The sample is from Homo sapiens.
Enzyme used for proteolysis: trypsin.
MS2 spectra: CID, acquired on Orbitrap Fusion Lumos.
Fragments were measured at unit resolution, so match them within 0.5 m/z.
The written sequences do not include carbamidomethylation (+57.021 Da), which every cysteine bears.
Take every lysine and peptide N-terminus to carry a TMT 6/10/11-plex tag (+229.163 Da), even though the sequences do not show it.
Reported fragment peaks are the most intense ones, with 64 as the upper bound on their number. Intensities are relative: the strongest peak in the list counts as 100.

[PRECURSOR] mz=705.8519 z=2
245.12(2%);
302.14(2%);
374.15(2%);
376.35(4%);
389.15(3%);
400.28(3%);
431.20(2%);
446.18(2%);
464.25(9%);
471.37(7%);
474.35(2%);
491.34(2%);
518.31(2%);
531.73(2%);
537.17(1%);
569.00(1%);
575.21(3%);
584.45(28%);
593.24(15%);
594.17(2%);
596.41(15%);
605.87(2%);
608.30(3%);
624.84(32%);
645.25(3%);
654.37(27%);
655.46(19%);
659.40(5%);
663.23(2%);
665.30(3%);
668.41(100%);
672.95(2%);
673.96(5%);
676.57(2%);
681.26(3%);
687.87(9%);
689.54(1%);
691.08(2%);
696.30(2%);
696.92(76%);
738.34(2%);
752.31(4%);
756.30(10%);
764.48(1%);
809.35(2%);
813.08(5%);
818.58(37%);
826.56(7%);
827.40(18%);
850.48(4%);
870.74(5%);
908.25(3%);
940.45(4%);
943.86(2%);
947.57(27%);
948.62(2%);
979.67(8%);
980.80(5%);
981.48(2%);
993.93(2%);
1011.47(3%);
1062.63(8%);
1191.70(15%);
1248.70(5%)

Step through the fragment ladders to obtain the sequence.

Neutral precursor mass: 1409.689 Da, from m/z 705.8519 at charge 2+.

y series (read from the C-terminus; start 19.018, water plus a proton):
y 464.25: +445.23 = an open gap
y 593.24: +128.99 = E
y 756.30: +163.06 = Y
y 827.40: +71.10 = A
y 940.45: +113.05 = L/I
y 1011.47: +71.02 = A
From the end of the y ladder to the whole peptide (MH+): 399.23 = a mass that would fit A + V, or G + L/I, after taking off the terminal +229.16

From the N-terminus, the b series, with one proton (1.007) as its origin:
b2 400.28: +399.27 = a mass that would fit A + V, or G + L/I, after taking off the terminal +229.16
b3 471.37: +71.09 = A
b4 584.45: +113.08 = L/I
b5 655.46: +71.01 = A
b6 818.58: +163.12 = Y
b7 947.57: +128.99 = E
b8 1062.63: +115.06 = D
b9 1191.70: +129.07 = E
b10 1248.70: +57.00 = G
MH+ less water exceeds the last b ion by 143.99, corresponding to a mass that would fit G + S

Putting the steps together: <gap 399.27>ALAYEDEG<gap 143.99>. This is not a full sequence. Any L could be I.

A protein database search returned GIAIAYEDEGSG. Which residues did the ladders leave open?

399.27 = (tmt)-GI (calculated 399.268)
143.99 = SG (calculated 144.053)
The whole peptide comes to 1409.688 Da, against 1409.689 measured.

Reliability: 0.99
Matched peaks: 400.28 = b2, 446.18 = y5-H2O, 464.25 = y5, 471.37 = b3, 575.21 = y6-H2O, 584.45 = b4, 593.24 = y6, 594.17 = y6 M+1, 655.46 = b5, 696.92 = precursor-H2O²⁺, 738.34 = y7-H2O, 756.30 = y7, 809.35 = y8-H2O, 818.58 = b6, 827.40 = y8, 940.45 = y9, 947.57 = b7, 948.62 = b7 M+1, 1011.47 = y10, 1062.63 = b8, 1191.70 = b9, 1248.70 = b10